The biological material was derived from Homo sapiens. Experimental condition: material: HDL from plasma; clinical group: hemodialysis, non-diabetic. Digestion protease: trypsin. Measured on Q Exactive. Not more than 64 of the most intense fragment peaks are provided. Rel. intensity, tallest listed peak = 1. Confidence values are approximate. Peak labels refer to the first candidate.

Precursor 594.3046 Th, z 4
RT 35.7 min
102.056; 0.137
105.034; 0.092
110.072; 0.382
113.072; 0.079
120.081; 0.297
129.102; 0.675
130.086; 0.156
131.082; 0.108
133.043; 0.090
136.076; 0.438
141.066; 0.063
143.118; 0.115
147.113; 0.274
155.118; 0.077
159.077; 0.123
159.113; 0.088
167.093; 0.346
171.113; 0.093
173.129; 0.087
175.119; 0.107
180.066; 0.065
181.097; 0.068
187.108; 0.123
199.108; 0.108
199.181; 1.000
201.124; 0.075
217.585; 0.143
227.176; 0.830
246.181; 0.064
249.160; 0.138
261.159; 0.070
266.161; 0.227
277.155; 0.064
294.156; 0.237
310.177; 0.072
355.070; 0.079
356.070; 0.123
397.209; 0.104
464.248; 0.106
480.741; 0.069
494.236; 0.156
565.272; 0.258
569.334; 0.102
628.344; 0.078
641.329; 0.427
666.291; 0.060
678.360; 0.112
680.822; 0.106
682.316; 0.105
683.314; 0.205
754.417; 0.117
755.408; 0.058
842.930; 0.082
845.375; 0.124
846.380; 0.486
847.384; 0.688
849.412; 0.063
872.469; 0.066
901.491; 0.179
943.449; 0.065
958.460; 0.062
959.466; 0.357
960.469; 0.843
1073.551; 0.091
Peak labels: 147.113 is y1+ | 310.177 is y2+ | 397.209 is y3+ | 199.108 is y3++ | 641.329 is y5+ | 754.417 is y6+ | 901.491 is y7+ | 294.156 is b2+ | 494.236 is b4+ | 565.272 is b5+ | 678.360 is b6+ | 680.822 is b11++ | 129.102 is y1-H2O+ | 130.086 is y1-NH3+ | 167.093 is a1+ | 266.161 is a2+ | 102.056 is immonium E | 110.072 is immonium H | 120.081 is immonium F | 133.043 is immonium C(cam) | 136.076 is immonium Y
Top candidate: H[+57.0215]VAEAIC[+57.0215]KEQHLFLPFSYK
How sure: weak
Could also be: [+57.0215]-HVAEAIC[+57.0215]KEQHLFLPFSYK, very weak
These differ only in where the modification sits.